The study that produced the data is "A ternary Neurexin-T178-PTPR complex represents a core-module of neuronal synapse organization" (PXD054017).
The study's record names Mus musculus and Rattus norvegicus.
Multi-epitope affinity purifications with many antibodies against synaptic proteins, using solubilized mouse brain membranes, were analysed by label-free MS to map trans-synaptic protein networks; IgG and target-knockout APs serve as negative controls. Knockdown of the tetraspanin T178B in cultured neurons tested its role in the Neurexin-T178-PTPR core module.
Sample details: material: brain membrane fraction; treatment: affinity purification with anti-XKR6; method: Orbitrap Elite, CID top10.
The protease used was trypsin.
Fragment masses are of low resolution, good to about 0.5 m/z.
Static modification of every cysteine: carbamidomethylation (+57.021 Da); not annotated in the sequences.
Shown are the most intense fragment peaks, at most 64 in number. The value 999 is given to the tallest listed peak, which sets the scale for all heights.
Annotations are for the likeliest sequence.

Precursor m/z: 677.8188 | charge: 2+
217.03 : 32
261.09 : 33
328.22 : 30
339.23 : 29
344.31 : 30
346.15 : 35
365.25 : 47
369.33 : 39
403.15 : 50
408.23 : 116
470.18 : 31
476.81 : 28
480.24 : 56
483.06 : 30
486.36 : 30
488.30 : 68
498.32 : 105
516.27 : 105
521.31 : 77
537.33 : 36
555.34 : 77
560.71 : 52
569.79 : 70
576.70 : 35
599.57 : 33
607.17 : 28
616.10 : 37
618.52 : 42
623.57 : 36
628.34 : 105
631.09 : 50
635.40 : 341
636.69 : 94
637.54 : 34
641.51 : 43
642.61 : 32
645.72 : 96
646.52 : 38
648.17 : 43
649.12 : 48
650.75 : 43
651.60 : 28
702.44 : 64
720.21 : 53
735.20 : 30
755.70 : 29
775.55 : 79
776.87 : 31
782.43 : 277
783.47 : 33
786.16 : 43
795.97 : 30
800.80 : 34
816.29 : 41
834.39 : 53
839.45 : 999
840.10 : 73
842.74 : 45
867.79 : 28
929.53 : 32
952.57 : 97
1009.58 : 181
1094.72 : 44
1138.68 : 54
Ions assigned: 408.23 -> y4; 521.31 -> y5; 635.40 -> y6; 782.43 -> y7; 839.45 -> y8; 952.57 -> y9; 476.81 -> y9²⁺; 1009.58 -> y10; 1138.68 -> y11; 569.79 -> y11²⁺; 217.03 -> b2; 346.15 -> b3; 403.15 -> b4; 516.27 -> b5; 834.39 -> b8; 328.22 -> b3-H2O; 498.32 -> b5-H2O; 555.34 -> b6-H2O; 702.44 -> b7-H2O; 929.53 -> b9-H2O; 488.30 -> a5; 783.47 -> y7+i
Likeliest peptide: TDEGLGFNIM[+15.9949]GGK
How sure: confident
Error: -0.3 ppm
Residues the ladder does not order: T1-D2, M10-K13